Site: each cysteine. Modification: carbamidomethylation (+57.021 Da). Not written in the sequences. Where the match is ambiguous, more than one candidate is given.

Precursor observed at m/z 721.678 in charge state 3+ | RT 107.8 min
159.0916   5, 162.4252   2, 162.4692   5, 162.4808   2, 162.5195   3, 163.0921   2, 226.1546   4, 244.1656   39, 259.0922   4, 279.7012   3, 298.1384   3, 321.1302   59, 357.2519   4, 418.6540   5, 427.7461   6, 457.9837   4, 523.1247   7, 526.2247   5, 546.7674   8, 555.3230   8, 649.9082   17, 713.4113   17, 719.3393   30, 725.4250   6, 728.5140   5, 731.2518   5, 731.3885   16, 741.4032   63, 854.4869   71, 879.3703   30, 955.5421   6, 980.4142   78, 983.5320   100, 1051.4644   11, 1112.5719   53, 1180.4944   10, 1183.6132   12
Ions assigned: 244.1656 [y2+ +PK], 357.2519 [y3+ +L], 719.3393 [y6+ +CSD], 879.3703 [y7+ +C], 980.4142 [y8+ +T], 1051.4644 [y9+ +A], 526.2247 [y9++], 1180.4944 [y10+ +E], 555.3230 [b5+], 741.4032 [b6+ +W], 854.4869 [b7+ +L], 427.7461 [b7++], 983.5320 [b8+ +E], 1112.5719 [b9+ +E], 1183.6132 [b10+ +A], 226.1546 [y2-H2O+], 713.4113 [a6+], 259.0922 [int EE], 523.1247 [int CCSD], 159.0916 [immonium W]
Rank 1: RPTLSWLEEATCCSDLPK
How sure: 99%
Mods: only the fixed ones; Elemental formula: C92H147N25O31S2; Share of listed intensity explained: 79%; Bonds covered: 10 of 17; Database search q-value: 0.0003

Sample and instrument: The sample material stems from Carassius carassius. Conditions of this sample: material: brain; extract: phosphopeptides (TiO2 enrichment). The proteins underwent trypsin digestion. Spectra from Q Exactive.